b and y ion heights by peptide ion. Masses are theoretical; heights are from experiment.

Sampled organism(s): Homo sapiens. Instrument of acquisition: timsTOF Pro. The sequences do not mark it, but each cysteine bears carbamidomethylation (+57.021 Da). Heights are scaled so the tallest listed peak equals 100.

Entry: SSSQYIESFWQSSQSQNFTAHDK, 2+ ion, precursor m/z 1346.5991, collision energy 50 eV
'262.140': 100 "y2"
'390.162': 65 "b4"
'399.199': 57 "y3"
'470.236': 51 "y4"
'553.225': 49 "b5"
'571.283': 99 "y5"
'666.309': 33 "b6"
'718.352': 32 "y6"
'795.352': 35 "b7"
'832.395': 9 "y7"
'882.384': 34 "b8"
'960.453': 83 "y8"
'1029.452': 65 "b9"
'1047.485': 12 "y9"
'1175.544': 34 "y10"
'1262.576': 44 "y11"
'1343.590': 33 "b11"
'1349.608': 36 "y12"
'1477.667': 12 "y13"
'1517.654': 45 "b13"

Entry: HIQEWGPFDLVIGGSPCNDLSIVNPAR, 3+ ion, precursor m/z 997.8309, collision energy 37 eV
'251.150': 19 "b2"
'343.209': 58 "y3"
'379.209': 20 "b3"
'457.252': 69 "y4"
'498.240': 45 "b8++"
'508.251': 60 "b4"
'555.754': 41 "b9++"
'556.320': 92 "y5"
'612.296': 89 "b10++"
'629.814': 68 "y11++"
'661.830': 65 "b11++"
'669.404': 43 "y6"
'678.340': 100 "y12++"
'694.331': 25 "b5"
'718.372': 58 "b12++"
'721.856': 43 "y13++"
'746.883': 24 "b13++"
'750.367': 60 "y14++"
'751.352': 32 "b6"
'756.436': 25 "y7"
'775.394': 33 "b14++"
'778.878': 26 "y15++"
'818.910': 24 "b15++"
'835.420': 43 "y16++"
'869.520': 11 "y8"
'884.954': 51 "y17++"
'995.473': 23 "b8"
'999.010': 43 "y19++"
'1004.473': 7 "b18++"
'1061.986': 14 "b19++"
'1098.590': 21 "y10"
'1110.500': 6 "b9"
'1118.528': 32 "b20++"
'1121.070': 6 "y21++"
'1149.581': 30 "y22++"
'1162.044': 20 "b21++"
'1218.586': 32 "b22++"
'1223.584': 13 "b10"
'1268.120': 32 "b23++"
'1307.142': 26 "y24++"
'1322.653': 19 "b11"
'1325.142': 29 "b24++"
'1355.674': 25 "y12"
'1435.737': 27 "b12"
'1442.706': 12 "y13"
'1492.758': 25 "b13"
'1499.727': 6 "y14"
'1556.749': 16 "y15"
'1636.812': 14 "b15"
'1669.833': 13 "y16"

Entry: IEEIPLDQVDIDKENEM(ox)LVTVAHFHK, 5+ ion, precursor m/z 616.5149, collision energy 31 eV
'243.134': 50 "b2"
'372.177': 42 "b3"
'420.230': 68 "y7++"
'431.240': 100 "y3"
'469.764': 67 "y8++"
'485.261': 53 "b4"
'568.299': 34 "y4"
'582.313': 55 "b5"
'639.336': 44 "y5"
'664.345': 46 "y11++"
'695.397': 50 "b6"
'738.405': 36 "y6"
'785.888': 56 "y13++"
'839.452': 30 "y7"
'907.449': 49 "y15++"
'1152.578': 47 "b10"
'1198.640': 9 "y10"
'1327.683': 42 "y11"

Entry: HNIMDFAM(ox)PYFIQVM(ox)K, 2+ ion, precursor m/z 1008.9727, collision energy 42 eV
'294.148': 56 "y2"
'365.193': 43 "b3"
'393.217': 54 "y3"
'496.234': 100 "b4"
'521.275': 18 "y4"
'611.261': 74 "b5"
'634.359': 55 "y5"
'758.329': 34 "b6"
'781.428': 52 "y6"
'829.366': 89 "b7"
'944.491': 29 "y7"
'976.402': 45 "b8"
'1041.544': 15 "y8"
'1188.579': 41 "y9"
'1236.518': 60 "b10"
'1259.616': 16 "y10"
'1406.685': 67 "y11"
'1496.670': 15 "b12"
'1624.729': 26 "b13"

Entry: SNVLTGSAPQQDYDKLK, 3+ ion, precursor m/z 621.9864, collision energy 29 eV
'301.151': 54 "b3"
'388.292': 30 "y3"
'503.319': 11 "y4"
'567.793': 98 "y9++"
'646.828': 100 "y11++"
'725.862': 93 "y13++"
'782.404': 52 "y14++"
'831.938': 11 "y15++"
'1037.526': 11 "y8"
'1134.579': 49 "y9"
'1292.648': 14 "y11"

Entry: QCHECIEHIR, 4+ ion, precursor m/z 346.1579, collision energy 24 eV
'213.135': 72 "y3++"
'288.203': 75 "y2"
'334.198': 94 "y5++"
'425.262': 100 "y3"
'554.305': 35 "y4"
'555.198': 66 "b4"
'667.389': 89 "y5"

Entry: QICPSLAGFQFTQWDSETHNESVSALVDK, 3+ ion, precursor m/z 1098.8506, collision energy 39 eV
'242.150': 38 "b2"
'402.181': 56 "b3"
'499.233': 11 "b4"
'586.265': 30 "b5"
'650.331': 56 "y12++"
'699.349': 68 "b6"
'770.387': 21 "b7"
'818.462': 28 "y8"
'1023.474': 25 "y18++"
'1097.008': 90 "y19++"
'1102.535': 100 "b10"
'1198.606': 26 "y11"
'1263.083': 9 "y22++"
'1298.601': 52 "y23++"
'1447.186': 22 "y26++"
'1467.672': 9 "b26++"
'1527.201': 9 "y27++"

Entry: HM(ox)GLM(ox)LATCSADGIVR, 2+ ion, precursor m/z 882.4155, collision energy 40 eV
'285.102': 54 "b2"
'444.293': 100 "y4"
'455.207': 15 "b4"
'559.320': 36 "y5"
'602.242': 25 "b5"
'630.357': 18 "y6"
'715.327': 14 "b6"
'717.389': 36 "y7"
'786.364': 30 "b7"
'877.420': 39 "y8"
'887.411': 7 "b8"
'978.467': 46 "y9"
'1049.504': 24 "y10"
'1134.474': 17 "b10"
'1162.589': 31 "y11"
'1309.624': 17 "y12"
'1320.538': 7 "b12"
'1479.729': 7 "y14"

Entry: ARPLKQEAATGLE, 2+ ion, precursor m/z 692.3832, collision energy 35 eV
'228.146': 24 "b2"
'261.145': 100 "y2"
'318.166': 72 "y3"
'419.214': 49 "y4"
'438.282': 74 "b4"
'561.288': 31 "y6"
'566.377': 100 "b5"
'690.330': 12 "y7"
'694.436': 57 "b6"
'818.389': 45 "y8"
'823.478': 37 "b7"
'894.516': 47 "b8"
'965.553': 34 "b9"
'1066.600': 48 "b10"
'1156.621': 41 "y11"
'1236.706': 47 "b12"

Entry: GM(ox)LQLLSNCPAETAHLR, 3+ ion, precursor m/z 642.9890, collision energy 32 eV
'205.064': 60 "b2"
'318.148': 52 "b3"
'425.262': 57 "y3"
'446.207': 33 "b4"
'447.743': 28 "y8++"
'496.299': 65 "y4"
'527.759': 49 "y9++"
'559.291': 31 "b5"
'597.347': 90 "y5"
'628.296': 100 "y11++"
'672.375': 36 "b6"
'726.389': 49 "y6"
'741.380': 41 "y13++"
'797.426': 18 "y7"
'894.479': 78 "y8"
'1033.480': 29 "b9"
'1054.510': 28 "y9"
'1255.585': 39 "y11"

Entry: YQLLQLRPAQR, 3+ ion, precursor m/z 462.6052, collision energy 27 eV
'236.137': 20 "y4++"
'292.129': 18 "b2"
'303.178': 24 "y2"
'314.188': 33 "y5++"
'370.730': 19 "y6++"
'374.215': 25 "y3"
'405.213': 7 "b3"
'434.759': 29 "y7++"
'471.267': 79 "y4"
'491.301': 58 "y8++"
'547.843': 100 "y9++"
'611.873': 59 "y10++"
'868.511': 19 "y7"

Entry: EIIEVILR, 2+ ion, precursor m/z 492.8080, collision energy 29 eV
'243.134': 98 "b2"
'288.203': 68 "y2"
'401.287': 52 "y3"
'485.261': 80 "b4"
'500.355': 90 "y4"
'629.398': 91 "y5"
'742.482': 100 "y6"
'855.566': 26 "y7"

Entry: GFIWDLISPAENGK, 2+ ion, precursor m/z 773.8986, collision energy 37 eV
'318.177': 27 "y3"
'318.181': 34 "b3"
'447.220': 30 "y4"
'504.261': 36 "b4"
'518.257': 29 "y5"
'615.310': 68 "y6"
'619.287': 23 "b5"
'702.342': 100 "y7"
'732.372': 18 "b6"
'815.426': 81 "y8"
'845.456': 14 "b7"
'928.510': 50 "y9"
'932.488': 25 "b8"
'1029.540': 5 "b9"
'1043.537': 41 "y10"
'1229.616': 23 "y11"
'1229.620': 28 "b11"
'1342.700': 4 "y12"

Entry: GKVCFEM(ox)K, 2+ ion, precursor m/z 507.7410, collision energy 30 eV
'186.124': 73 "b2"
'285.192': 64 "b3"
'294.148': 49 "y2"
'423.191': 47 "y3"
'445.223': 40 "b4"
'570.259': 45 "y4"
'592.291': 44 "b5"
'721.334': 32 "b6"
'730.290': 100 "y5"
'829.358': 71 "y6"
'957.453': 23 "y7"